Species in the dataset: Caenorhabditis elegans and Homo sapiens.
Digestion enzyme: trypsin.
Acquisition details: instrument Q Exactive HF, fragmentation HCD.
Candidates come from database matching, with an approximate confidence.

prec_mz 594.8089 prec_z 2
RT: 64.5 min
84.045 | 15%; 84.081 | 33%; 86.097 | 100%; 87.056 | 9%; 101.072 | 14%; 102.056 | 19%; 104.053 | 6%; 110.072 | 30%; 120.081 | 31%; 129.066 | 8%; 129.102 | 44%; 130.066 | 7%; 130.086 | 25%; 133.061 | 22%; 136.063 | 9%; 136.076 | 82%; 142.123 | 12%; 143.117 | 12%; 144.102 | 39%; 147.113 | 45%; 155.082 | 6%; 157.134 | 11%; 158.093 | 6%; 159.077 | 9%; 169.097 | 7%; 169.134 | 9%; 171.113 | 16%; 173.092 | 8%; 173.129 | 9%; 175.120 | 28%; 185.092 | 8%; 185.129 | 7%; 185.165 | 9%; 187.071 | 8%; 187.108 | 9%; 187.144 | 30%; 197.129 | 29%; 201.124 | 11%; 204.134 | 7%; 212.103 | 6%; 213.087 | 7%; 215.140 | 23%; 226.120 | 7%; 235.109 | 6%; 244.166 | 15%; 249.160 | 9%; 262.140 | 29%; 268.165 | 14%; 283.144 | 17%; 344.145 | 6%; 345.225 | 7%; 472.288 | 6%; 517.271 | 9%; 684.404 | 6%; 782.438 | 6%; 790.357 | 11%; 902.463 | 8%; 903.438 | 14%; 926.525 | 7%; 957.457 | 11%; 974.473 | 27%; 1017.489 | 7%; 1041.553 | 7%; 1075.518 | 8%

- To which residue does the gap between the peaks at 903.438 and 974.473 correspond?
  The residue matching the gap of 71.035 is alanine (A), residue mass 71.037.

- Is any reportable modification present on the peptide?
  Negative.

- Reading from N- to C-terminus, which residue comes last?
  Asparagine, N.

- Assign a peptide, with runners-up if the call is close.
  LTAIDRPSMAN (0.99)

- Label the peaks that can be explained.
  * 86.097 = imm. L/I
* 87.056 = imm. N
* 104.053 = imm. M
* 133.061 = y(1)
* 187.071 = y(2)-NH3
* 187.144 = a(2)
* 197.129 = b(2)-H2O
* 215.140 = b(2)
* 268.165 = b(3)-H2O
* 790.357 = y(7)
* 903.438 = y(8)
* 957.457 = y(9)-NH3
* 974.473 = y(9)
* 1075.518 = y(10)

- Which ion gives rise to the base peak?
  m/z: 86.097 | Ion: imm. L/I | Description: the immonium ion of leucine or isoleucine

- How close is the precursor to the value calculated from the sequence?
  The calculated m/z is 594.8057, so the error is +5.4 ppm.

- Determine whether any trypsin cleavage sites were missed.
  Missed sites: 0.

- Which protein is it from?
  NTF2-like domain-containing protein (CELE_H29C22.1, A2V8C8, Caenorhabditis elegans), residues 86 to 96.